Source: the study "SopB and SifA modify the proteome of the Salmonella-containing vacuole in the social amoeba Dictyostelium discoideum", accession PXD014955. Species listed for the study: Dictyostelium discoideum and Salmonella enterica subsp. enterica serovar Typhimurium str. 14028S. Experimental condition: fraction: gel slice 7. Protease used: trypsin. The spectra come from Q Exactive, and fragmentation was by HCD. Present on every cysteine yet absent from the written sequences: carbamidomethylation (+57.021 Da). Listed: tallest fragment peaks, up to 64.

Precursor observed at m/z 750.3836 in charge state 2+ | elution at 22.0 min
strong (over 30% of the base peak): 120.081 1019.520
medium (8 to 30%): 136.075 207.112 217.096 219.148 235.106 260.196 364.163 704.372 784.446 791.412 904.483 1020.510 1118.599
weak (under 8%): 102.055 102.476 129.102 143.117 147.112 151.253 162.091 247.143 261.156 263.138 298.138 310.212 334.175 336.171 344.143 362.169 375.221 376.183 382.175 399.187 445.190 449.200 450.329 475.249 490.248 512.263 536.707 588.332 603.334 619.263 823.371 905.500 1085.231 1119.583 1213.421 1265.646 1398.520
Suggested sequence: FSFVDLSTLDDLK (confidence 0.99)
Mods: none
Chemical formula: C69H106N14O23
Error: -1.9 ppm
Share of listed intensity explained: 76%
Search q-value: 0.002
Protein: Cystathionine gamma-lyase (cysA, Q55DV9)
Organism: Dictyostelium discoideum
Labelled peaks:
immonium F	120.081
y1-H2O+	129.102
y1+	147.112
a2+	207.112
b2-H2O+	217.096
internal-FV-CO	219.148
b2+	235.106
internal-FV	247.143
y2+	260.196
internal-SFV	334.175
internal-LDD	344.143
internal-FVD	362.169
b3-H2O+	364.163
y3+	375.221
b3+	382.175
internal-TLDD	445.190
internal-SFVD	449.200
y4+	490.248
y5+	603.334
y6+	704.372
y7+	791.412
y8+	904.483
y9+	1019.520
y10+	1118.599
y11+	1265.646